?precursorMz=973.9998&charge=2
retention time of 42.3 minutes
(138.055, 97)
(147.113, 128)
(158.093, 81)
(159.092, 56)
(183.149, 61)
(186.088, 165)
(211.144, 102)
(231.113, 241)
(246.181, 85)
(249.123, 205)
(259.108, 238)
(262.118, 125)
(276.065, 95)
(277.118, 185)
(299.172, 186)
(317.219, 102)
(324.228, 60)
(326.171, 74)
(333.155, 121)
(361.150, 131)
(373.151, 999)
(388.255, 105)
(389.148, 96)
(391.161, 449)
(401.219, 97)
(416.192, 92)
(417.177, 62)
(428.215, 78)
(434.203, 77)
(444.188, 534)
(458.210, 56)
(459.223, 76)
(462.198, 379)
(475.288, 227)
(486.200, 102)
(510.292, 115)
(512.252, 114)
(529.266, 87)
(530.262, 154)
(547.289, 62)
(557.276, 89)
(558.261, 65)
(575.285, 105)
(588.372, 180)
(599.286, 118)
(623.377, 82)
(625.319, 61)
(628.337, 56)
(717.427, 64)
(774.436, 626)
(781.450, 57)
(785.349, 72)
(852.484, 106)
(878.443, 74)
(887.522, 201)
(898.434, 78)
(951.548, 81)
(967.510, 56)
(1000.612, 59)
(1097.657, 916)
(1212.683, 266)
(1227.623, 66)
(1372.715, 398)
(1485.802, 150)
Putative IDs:
#1 EFNALC[Carbamidomethyl]DPLIGELSAAVK (high)
Molecular formula: C86H139N21O28S | Error: +1.6 ppm | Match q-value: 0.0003 | Species: Trichuris suis | Residues the ladder does not order: E1-F2, G11-E12
Identified fragments:
- y1, 147.113
- internal-NA-CO, 158.093
- internal-PL-CO, 183.149
- internal-NA, 186.088
- internal-PL, 211.144
- y2, 246.181
- a2, 249.123
- b2-H2O, 259.108
- internal-FN, 262.118
- internal-C[Carbamidomethyl]D, 276.065
- b2, 277.118
- internal-NAL, 299.172
- y3, 317.219
- internal-PLI, 324.228
- internal-DPL, 326.171
- internal-FNA, 333.155
- b3-H2O, 373.151
- y4, 388.255
- internal-LC[Carbamidomethyl]D, 389.148
- b3, 391.161
- a4, 434.203
- b4-H2O, 444.188
- b4, 462.198
- y5, 475.288
- internal-LC[Carbamidomethyl]DP, 486.200
- internal-PLIGE, 510.292
- a5, 547.289
- b5-H2O, 557.276
- b5-NH3, 558.261
- b5, 575.285
- y6, 588.372
- internal-PLIGEL, 623.377
- y8, 774.436
- y9, 887.522
- y10, 1000.612
- y11, 1097.657
- y12, 1212.683
- y13, 1372.715
- y14, 1485.802

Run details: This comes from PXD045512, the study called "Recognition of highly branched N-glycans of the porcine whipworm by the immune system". The sample was sourced from Trichuris suis. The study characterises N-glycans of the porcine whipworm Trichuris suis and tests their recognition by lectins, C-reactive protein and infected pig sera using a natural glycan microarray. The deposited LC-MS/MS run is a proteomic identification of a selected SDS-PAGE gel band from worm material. Digestion enzyme: trypsin. Acquisition instrument: Q Exactive.